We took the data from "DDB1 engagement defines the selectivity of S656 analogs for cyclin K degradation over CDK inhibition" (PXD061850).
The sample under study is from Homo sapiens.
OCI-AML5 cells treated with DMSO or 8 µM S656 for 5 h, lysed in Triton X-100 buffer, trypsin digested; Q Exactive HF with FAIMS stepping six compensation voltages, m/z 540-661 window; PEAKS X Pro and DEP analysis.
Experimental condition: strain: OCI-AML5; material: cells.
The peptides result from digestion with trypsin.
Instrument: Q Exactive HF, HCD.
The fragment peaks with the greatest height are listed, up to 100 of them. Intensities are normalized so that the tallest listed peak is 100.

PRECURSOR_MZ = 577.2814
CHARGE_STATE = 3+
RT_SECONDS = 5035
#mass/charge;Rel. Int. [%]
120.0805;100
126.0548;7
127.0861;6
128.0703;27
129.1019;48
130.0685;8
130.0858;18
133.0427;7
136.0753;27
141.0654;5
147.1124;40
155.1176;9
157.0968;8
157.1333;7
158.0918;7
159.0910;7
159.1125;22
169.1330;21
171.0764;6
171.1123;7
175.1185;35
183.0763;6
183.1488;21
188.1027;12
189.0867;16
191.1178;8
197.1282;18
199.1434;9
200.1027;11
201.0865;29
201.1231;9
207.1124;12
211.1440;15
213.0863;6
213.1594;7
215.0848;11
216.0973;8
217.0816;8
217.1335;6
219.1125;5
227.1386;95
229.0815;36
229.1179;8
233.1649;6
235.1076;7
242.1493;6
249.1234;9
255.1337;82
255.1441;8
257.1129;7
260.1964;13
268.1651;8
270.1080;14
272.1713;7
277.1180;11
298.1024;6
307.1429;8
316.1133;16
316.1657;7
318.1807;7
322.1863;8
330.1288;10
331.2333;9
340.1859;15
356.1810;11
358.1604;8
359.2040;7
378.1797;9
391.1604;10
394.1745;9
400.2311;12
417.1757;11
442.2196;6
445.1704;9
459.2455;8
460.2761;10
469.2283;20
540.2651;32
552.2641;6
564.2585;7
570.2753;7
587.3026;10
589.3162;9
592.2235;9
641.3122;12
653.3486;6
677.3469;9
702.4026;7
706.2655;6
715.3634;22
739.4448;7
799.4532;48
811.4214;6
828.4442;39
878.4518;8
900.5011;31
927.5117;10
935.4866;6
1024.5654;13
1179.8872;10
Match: (+26.02)-SDSFENPVLQQHFR (0.85) or another sequence or form (0.15)
Precursor mass error: +0.2 ppm
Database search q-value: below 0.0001
Protein: X-ray repair cross-complementing protein 6 (XRCC6, P12956)
Precursor neutral mass: 1728.822 Da
Identified fragments: {"120.08": "Imm-F", "158.09": "y1-NH3", "175.12": "y1", "201.09": "a2", "229.08": "b2", "298.10": "b3-H2O", "316.11": "b3", "322.19": "y2", "391.16": "internal FEN", "442.22": "y3-NH3", "445.17": "b4-H2O", "459.25": "y3", "570.28": "y4-NH3", "587.30": "y4", "592.22": "b5", "706.27": "b6", "715.36": "y5", "811.42": "y6-NH3", "828.44": "y6", "927.51": "y7", "1024.57": "y8"}